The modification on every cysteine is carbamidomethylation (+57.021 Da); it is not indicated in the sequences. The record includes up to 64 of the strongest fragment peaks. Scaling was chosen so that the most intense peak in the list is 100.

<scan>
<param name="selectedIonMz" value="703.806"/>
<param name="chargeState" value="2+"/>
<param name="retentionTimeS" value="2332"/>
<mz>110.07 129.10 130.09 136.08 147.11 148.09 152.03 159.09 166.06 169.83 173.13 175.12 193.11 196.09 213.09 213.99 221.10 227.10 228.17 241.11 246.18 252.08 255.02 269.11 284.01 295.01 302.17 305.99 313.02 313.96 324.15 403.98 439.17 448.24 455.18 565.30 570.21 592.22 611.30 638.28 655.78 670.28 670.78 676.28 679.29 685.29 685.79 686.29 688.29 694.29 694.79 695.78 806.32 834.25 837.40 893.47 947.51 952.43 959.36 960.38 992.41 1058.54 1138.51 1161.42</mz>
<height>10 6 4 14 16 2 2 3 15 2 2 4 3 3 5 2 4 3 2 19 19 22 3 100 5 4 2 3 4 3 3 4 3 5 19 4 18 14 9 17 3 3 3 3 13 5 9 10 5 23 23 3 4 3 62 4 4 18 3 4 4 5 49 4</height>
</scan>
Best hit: MHWDPEYSDVK
P(correct): 99%
PTMs: none | Calculated monoisotopic mass: 1405.5973 Da | Intensity explained: 66% | Cleavages seen: 8 of 10 | Stretches of unproven order: P5-E6, S8-D9
Labelled peaks: 110.07 (H immonium); 129.10 (y1-H2O); 130.09 (y1-NH3); 136.08 (Y immonium); 147.11 (y1); 159.09 (W immonium); 213.09 (DP internal); 227.10 (PE internal); 228.17 (y2-H2O); 241.11 (a2); 246.18 (y2); 269.11 (b2); 324.15 (HW internal); 439.17 (HWD internal); 448.24 (y4); 455.18 (b3); 570.21 (b4); 592.22 (PEYSD internal); 611.30 (y5); 638.28 (y10++); 837.40 (y7); 952.43 (y8); 959.36 (b7); 1138.51 (y9); 1161.42 (b9)

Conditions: The biological material was derived from Homo sapiens. Peptides were fragmented with HCD.